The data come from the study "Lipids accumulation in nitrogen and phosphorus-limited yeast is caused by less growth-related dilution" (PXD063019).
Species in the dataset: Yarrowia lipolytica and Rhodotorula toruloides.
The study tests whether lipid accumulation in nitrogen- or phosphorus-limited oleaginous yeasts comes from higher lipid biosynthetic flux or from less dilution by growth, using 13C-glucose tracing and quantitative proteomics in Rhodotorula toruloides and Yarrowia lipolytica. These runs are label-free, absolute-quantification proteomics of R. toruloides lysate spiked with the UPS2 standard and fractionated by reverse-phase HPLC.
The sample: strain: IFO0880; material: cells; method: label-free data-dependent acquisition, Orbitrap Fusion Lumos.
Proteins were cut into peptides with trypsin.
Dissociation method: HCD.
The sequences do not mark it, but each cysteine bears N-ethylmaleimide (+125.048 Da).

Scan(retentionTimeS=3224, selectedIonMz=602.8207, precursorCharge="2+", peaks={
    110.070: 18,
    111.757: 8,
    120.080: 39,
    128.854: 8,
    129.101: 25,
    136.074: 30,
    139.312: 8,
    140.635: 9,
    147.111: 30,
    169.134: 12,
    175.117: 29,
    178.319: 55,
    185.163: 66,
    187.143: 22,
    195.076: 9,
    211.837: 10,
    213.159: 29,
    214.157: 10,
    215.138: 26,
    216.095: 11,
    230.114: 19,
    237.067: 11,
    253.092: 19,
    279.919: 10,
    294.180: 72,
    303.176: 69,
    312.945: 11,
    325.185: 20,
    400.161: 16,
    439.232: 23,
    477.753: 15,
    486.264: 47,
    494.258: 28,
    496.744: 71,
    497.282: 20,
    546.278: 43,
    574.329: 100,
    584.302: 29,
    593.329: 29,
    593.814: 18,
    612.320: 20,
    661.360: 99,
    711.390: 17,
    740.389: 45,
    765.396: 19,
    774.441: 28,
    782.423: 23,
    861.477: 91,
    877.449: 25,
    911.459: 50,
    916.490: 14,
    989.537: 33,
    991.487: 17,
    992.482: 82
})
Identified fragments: 147.111 y1, 294.180 y2, 494.258 y4, 593.329 y5, 740.389 y6, 877.449 y7, 439.232 y7^2, 992.482 y8, 496.744 y8^2, 546.278 y9^2, 213.159 b2, 612.320 b5, 711.390 b6, 782.423 b7, 911.459 b8, 129.101 y1-H2O, 765.396 b7-NH3, 185.163 a2, 593.814 prec-H2O^2, 253.092 internal-N[Deamidated]H, 400.161 internal-N[Deamidated]HF, 110.070 imm(H), 120.080 imm(F)
Proposed sequence: LVN[Deamidated]HFVAEFK
Confidence: high
Modifications: deamidation on N3 | Chemical formula: C58H85N13O15 | Calculated monoisotopic mass: 1203.6288 Da | Error: -1.6 ppm | Observed mass: 1203.627 Da | Residues the ladder does not order: none